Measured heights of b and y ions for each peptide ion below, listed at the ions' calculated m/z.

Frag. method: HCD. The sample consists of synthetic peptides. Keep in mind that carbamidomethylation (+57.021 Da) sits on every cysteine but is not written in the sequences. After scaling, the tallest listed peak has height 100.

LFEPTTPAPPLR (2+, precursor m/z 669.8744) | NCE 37
175.119 / 6 (y1+)
261.160 / 29 (b2+)
325.703 / 8 (y6++)
376.227 / 3 (y7++)
385.256 / 4 (y3+)
390.202 / 2 (b3+)
475.277 / 2 (y9++)
482.309 / 35 (y4+)
553.346 / 8 (y5+)
650.398 / 100 (y6+)
751.446 / 19 (y7+)
852.494 / 16 (y8+)
949.547 / 86 (y9+)
1078.589 / 15 (y10+)
1225.658 / 2 (y11+)

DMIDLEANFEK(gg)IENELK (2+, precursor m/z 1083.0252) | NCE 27
147.113 / 20 (y1+)
247.075 / 84 (b2+)
260.197 / 30 (y2+)
360.159 / 39 (b3+)
389.239 / 10 (y3+)
475.186 / 100 (b4+)
503.282 / 38 (y4+)
588.270 / 41 (b5+)
632.325 / 66 (y5+)
717.312 / 45 (b6+)
724.873 / 12 (y11++)
745.409 / 55 (y6+)
788.349 / 32 (b7+)
845.936 / 27 (y13++)
903.449 / 28 (y14++)
959.991 / 22 (y15++)
987.547 / 34 (y7+)
1049.461 / 19 (b9+)
1116.589 / 46 (y8+)
1263.658 / 55 (y9+)
1377.701 / 87 (y10+)
1448.738 / 88 (y11+)
1577.781 / 54 (y12+)
1690.865 / 11 (y13+)
1805.892 / 12 (y14+)

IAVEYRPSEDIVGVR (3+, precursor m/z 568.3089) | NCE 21
185.128 / 33 (b2+)
284.197 / 5 (b3+)
331.209 / 3 (y3+)
413.239 / 2 (b4+)
430.277 / 4 (y4+)
564.312 / 3 (y10++)
580.783 / 2 (b10++)
637.325 / 1 (b11++)
645.844 / 20 (y11++)
710.365 / 38 (y12++)
759.899 / 100 (y13++)
795.418 / 35 (y14++)

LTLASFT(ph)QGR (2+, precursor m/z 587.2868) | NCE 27
175.119 / 8 (y1+)
215.139 / 58 (b2+)
232.140 / 7 (y2+)
328.223 / 10 (b3+)
360.199 / 16 (y3+)
388.160 / 6 (y6++)
399.260 / 14 (b4+)
423.679 / 7 (y7++)
480.221 / 38 (y8++)
530.745 / 15 (y9++)
541.213 / 4 (y4+)
688.281 / 15 (y5+)
775.313 / 100 (y6+)
846.351 / 93 (y7+)
959.435 / 62 (y8+)
1060.482 / 15 (y9+)